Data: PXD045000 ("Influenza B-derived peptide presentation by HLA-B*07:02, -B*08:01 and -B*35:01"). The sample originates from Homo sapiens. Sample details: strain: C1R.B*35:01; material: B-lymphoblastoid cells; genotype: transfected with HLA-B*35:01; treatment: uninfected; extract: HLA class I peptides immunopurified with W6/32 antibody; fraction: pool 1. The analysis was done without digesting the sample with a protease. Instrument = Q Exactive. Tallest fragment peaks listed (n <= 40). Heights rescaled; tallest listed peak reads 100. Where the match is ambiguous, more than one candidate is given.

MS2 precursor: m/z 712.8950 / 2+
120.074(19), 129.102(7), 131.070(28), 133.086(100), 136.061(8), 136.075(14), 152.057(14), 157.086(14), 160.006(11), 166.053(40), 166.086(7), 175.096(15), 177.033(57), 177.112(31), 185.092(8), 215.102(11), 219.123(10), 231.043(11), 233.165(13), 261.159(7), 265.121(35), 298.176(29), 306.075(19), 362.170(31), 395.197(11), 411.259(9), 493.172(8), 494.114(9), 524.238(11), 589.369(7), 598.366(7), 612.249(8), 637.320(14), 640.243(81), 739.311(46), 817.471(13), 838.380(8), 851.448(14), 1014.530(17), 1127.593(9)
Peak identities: 136.08 -> Y immonium; 166.05 -> y(1); 185.09 -> b(2); 298.18 -> b(3); 395.20 -> y(3); 411.26 -> b(4); 524.24 -> y(4); 637.32 -> y(5); 851.45 -> y(7); 1014.53 -> y(8); 1127.59 -> y(9)
Rank 1: SPLLYTLIEKTM[Oxidation] (99%)
PTMs: oxidation on M12; Elemental formula: C65H109N13O20S; Mass error: +8.6 ppm; Bonds covered: 8 of 11; Protein match: Transferrin receptor protein 1 (TFRC, P02786); Taxon: Homo sapiens; Residues whose order the peaks leave open: S1-P2, T6-L7, K10-T11